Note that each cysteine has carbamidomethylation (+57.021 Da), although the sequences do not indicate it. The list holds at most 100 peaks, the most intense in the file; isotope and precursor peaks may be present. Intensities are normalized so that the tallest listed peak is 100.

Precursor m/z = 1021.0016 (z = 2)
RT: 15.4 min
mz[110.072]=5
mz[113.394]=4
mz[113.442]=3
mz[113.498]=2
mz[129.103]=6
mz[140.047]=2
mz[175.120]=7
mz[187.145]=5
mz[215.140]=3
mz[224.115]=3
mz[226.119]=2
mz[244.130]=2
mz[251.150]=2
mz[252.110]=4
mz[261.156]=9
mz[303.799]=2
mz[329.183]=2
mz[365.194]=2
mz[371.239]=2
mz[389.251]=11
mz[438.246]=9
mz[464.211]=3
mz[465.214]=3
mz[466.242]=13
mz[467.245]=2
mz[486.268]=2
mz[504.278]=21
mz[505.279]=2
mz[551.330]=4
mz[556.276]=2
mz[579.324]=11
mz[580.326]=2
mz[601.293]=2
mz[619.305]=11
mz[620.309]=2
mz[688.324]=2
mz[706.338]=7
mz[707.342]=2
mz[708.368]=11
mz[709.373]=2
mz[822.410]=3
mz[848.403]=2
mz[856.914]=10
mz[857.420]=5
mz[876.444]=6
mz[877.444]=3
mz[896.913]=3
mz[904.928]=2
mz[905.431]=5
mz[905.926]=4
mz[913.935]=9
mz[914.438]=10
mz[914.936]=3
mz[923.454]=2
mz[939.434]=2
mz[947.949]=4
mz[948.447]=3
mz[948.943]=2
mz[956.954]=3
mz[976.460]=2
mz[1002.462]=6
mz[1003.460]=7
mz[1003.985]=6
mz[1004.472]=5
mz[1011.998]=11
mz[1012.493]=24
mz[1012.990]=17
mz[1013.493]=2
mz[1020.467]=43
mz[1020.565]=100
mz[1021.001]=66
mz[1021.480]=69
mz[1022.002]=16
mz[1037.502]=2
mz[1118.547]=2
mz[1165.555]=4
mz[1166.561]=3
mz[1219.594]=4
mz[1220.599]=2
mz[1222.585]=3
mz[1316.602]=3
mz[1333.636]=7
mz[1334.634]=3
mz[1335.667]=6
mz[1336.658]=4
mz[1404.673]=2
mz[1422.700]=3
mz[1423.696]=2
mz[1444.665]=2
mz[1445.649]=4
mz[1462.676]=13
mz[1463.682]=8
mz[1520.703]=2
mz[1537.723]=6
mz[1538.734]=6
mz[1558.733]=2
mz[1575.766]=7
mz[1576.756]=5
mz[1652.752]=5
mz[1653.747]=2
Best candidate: TINHLENTNQGLSN[Deamidated]DKNK (secure)
PTMs: deamidation on N14; Precursor error: +0.7 ppm; Share of listed intensity explained: 61%; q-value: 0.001; Residues whose order the peaks leave open: T1-I2
Marked peaks: 1021.001 -> parent^2; 1012.493 -> parent-NH3^2; 504.278 -> y4; 1012.990 -> parent-NH3^2 iso1; 1462.676 -> y13; 466.242 -> b4; 389.251 -> y3; 1011.998 -> parent-H2O^2; 708.368 -> b6; 579.324 -> b5; 619.305 -> y5; 914.438 -> y16^2 iso1; 856.914 -> y15^2; 913.935 -> y16^2; 438.246 -> a4; 261.156 -> y2; 1463.682 -> y13 iso1; 1333.636 -> y12; 706.338 -> y6; 1575.766 -> y14; 1537.723 -> b14; 1335.667 -> b12; 876.444 -> y8; 129.103 -> y1-H2O; 1538.734 -> b14 iso1; 110.072 -> immonium H; 905.431 -> y16-H2O^2 iso1; 857.420 -> y15^2 iso1; 187.145 -> a2; 1652.752 -> b15; 1576.756 -> y14 iso1; 1219.594 -> y11; 551.330 -> a5; 905.926 -> y16-H2O^2 iso2; 947.949 -> b17^2; 1165.555 -> b10; 252.110 -> int(NH); 1445.649 -> y13-NH3; 215.140 -> b2; 1334.634 -> y12 iso1; 1166.561 -> b10 iso1; 822.410 -> b7; 1222.585 -> b11; 948.447 -> b17^2 iso1; 914.936 -> y16^2 iso2; 877.444 -> y8 iso1; 1316.602 -> y12-NH3; 224.115 -> int(NH-CO); 1422.700 -> b13; 505.279 -> y4 iso1; 244.130 -> y2-NH3; 1653.747 -> b15 iso1; 904.928 -> y16-H2O^2; 580.326 -> b5 iso1; 620.309 -> y5 iso1; 1013.493 -> parent-NH3^2 iso2; 848.403 -> y15-NH3^2; 1037.502 -> b9; 251.150 -> int(HL); 1220.599 -> y11 iso1; 923.454 -> b8; 1118.547 -> y10; 939.434 -> b17-NH3^2; 1444.665 -> y13-H2O; 688.324 -> y6-H2O; 1423.696 -> b13 iso1; 601.293 -> y5-H2O; 467.245 -> b4 iso1; 371.239 -> y3-H2O; 329.183 -> b3; 948.943 -> b17^2 iso2; 707.342 -> y6 iso1; 1520.703 -> b14-NH3; 486.268 -> y4-H2O; 1558.733 -> y14-NH3; 365.194 -> int(INH); 709.373 -> b6 iso1

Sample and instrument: Taxonomy: Actinia fragacea. Recorded for this sample: extract: SDT buffer protein extract, trypsin digest. Cleaved with trypsin. Instrument = Q Exactive HF; fragmentation = HCD.